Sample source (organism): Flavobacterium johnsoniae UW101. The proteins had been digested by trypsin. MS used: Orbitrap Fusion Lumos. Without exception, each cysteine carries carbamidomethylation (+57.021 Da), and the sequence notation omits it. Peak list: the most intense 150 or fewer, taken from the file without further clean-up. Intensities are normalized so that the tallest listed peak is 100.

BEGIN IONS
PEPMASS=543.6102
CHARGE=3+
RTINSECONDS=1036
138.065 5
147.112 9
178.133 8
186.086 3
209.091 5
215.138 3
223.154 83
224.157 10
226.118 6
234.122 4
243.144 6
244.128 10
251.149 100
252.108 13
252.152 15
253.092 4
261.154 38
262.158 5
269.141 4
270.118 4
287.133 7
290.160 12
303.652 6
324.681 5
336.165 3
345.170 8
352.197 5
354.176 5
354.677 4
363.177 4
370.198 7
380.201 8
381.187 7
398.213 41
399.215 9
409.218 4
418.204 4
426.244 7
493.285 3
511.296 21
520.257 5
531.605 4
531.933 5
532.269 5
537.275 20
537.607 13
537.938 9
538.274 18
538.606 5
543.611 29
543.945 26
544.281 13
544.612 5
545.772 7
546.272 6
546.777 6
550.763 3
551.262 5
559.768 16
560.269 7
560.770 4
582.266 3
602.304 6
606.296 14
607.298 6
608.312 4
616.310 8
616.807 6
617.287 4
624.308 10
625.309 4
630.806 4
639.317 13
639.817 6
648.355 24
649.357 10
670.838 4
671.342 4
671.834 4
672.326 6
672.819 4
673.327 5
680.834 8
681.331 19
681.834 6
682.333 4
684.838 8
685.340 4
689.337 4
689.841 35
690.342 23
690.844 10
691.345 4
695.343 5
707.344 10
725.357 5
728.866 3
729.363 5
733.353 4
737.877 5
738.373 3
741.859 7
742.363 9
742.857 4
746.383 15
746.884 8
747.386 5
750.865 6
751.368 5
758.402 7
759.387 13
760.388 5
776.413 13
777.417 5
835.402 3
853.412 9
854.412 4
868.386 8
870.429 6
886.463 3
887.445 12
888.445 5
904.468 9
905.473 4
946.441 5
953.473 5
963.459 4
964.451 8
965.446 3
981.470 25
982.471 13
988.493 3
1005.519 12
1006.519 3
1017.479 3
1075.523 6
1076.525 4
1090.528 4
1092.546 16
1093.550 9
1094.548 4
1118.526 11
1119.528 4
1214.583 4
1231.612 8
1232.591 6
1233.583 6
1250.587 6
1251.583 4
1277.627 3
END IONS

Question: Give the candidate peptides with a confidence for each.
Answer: HLTGQSTQQHIHNK
ID confidence: 0.99

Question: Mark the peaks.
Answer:
147.11,y1
261.15,y2
398.21,y3
511.30,y4
648.36,y5
324.68,y5++
776.41,y6
904.47,y7
1005.52,y8
1092.55,y9
1277.63,y11
639.32,y11++
689.84,y12++
746.38,y13++
251.15,b2
352.20,b3
409.22,b4
537.28,b5
269.14,b5++
624.31,b6
725.36,b7
363.18,b7++
853.41,b8
981.47,b9
1118.53,b10
559.77,b10++
1231.61,b11
616.31,b11++
684.84,b12++
741.86,b13++
243.14,y2-H2O
244.13,y2-NH3
380.20,y3-H2O
381.19,y3-NH3
493.29,y4-H2O
759.39,y6-NH3
887.45,y7-NH3
988.49,y8-NH3
1075.52,y9-NH3
630.81,y11-NH3++
680.83,y12-H2O++
681.33,y12-NH3++
606.30,b6-H2O
303.65,b6-H2O++
707.34,b7-H2O
354.18,b7-H2O++
835.40,b8-H2O
418.20,b8-H2O++
963.46,b9-H2O
964.45,b9-NH3
550.76,b10-H2O++
1214.58,b11-NH3
733.35,b13-NH3++
223.15,a2
953.47,a9
1090.53,a10
543.61,precursor+++
186.09,GQ internal
215.14,LT internal
252.11,HN internal
287.13,TGQ internal
224.16,a2 iso1
252.15,b2 iso1
262.16,y2 iso1
354.68,b7-H2O++ iso1
399.22,y3 iso1
543.95,precursor+++ iso1
544.28,precursor+++ iso2
544.61,precursor+++ iso3
560.27,b10++ iso1
560.77,b10++ iso2
607.30,b6-H2O iso1
616.81,b11++ iso1
625.31,b6 iso1
639.82,y11++ iso1
649.36,y5 iso1
681.83,y12-NH3++ iso1
682.33,y12-NH3++ iso2
685.34,b12++ iso1
690.34,y12++ iso1
690.84,y12++ iso2
691.35,y12++ iso3
742.36,b13++ iso1
746.88,y13++ iso1
747.39,y13++ iso2
760.39,y6-NH3 iso1
777.42,y6 iso1
854.41,b8 iso1
888.45,y7-NH3 iso1
905.47,y7 iso1
982.47,b9 iso1
1006.52,y8 iso1
1076.53,y9-NH3 iso1
1093.55,y9 iso1
1094.55,y9 iso2
1119.53,b10 iso1

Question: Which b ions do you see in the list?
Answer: b2, b3, b4, b5, b6, b7, b8, b9, b10, b11, b12 and b13.